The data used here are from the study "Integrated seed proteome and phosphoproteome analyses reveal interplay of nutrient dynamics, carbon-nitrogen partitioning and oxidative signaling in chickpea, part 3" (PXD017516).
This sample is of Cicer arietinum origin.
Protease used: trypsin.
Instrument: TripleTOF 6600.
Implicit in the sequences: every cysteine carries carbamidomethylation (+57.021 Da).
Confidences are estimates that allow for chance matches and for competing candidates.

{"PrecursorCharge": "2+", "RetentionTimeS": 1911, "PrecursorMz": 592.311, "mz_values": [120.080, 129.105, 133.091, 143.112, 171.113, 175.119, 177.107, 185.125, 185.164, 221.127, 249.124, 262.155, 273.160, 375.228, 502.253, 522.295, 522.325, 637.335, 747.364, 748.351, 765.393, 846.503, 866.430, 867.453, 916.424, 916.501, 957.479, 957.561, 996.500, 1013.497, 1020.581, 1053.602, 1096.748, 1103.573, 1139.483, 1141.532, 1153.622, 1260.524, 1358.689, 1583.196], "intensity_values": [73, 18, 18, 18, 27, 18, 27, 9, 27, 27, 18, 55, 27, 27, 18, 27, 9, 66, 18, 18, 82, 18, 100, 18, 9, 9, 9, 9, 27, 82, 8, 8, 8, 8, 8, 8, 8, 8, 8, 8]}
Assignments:
ion	m/z
y1 +R	175.12
y2 +S	262.16
y3 +I	375.23
y4 +F	522.30
y5 +D	637.34
y6 +Q	765.39
y7 +T	866.43
y8 +F	1013.50
b2 +GI	171.11
y6-H2O	747.36
y6-NH3	748.35
internal-FT-CO	221.13
internal-FT	249.12
imm. F	120.08
Best hit: GIFTQDFISR
Reliability: high, 99%
Molecular formula: C54H82N14O16; Calculated mass: 1182.6033 Da; Bond coverage: 8 of 9; From protein: Probable acyl-activating enzyme 18, peroxisomal isoform X1 (LOC101508054, A0A1S2YG65); Measured neutral mass: 1182.607 Da; Stretches of unproven order: G1-I2